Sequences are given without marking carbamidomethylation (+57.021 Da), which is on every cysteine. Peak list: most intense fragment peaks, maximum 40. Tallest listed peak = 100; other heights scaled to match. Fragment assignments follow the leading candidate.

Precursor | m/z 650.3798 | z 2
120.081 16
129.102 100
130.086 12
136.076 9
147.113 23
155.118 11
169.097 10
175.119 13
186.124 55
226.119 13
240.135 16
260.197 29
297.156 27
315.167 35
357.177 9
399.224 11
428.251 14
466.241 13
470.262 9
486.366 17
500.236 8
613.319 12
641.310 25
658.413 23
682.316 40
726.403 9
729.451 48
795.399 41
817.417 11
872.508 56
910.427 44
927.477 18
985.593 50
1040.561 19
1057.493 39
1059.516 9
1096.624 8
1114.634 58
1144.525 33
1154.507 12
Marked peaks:
y1	147.11
y2	260.20
y4	486.37
y6	658.41
y7	729.45
y8	872.51
y9	985.59
y10	1114.63
b2	186.12
b3	315.17
b4	428.25
b9	927.48
b10	1040.56
y1-H2O	129.10
y1-NH3	130.09
y10-H2O	1096.62
b2-NH3	169.10
b3-H2O	297.16
AGDL internal	357.18
GDLI internal	399.22
Assignment: GKELE(me)AGDLILK
Assignment confidence: probable, 90%
Close rivals: none in contention
Modifications: methylation on E5 | Formula: C58H102N14O19 | Calculated monoisotopic mass: 1298.7446 Da | Share of listed intensity explained: 62% | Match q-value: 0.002 | Source protein: Carboxyl-terminal processing peptidase-1 (Fjoh_1430, A5FK03) | Observed mass: 1298.745 Da

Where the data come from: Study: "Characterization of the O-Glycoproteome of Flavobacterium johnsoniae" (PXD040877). Sample species: Flavobacterium johnsoniae UW101. Recorded for this sample: strain: UW101; extract: SDS-PAGE gel bands, trypsin digest. Digest: trypsin. Data were collected on Orbitrap Fusion Lumos.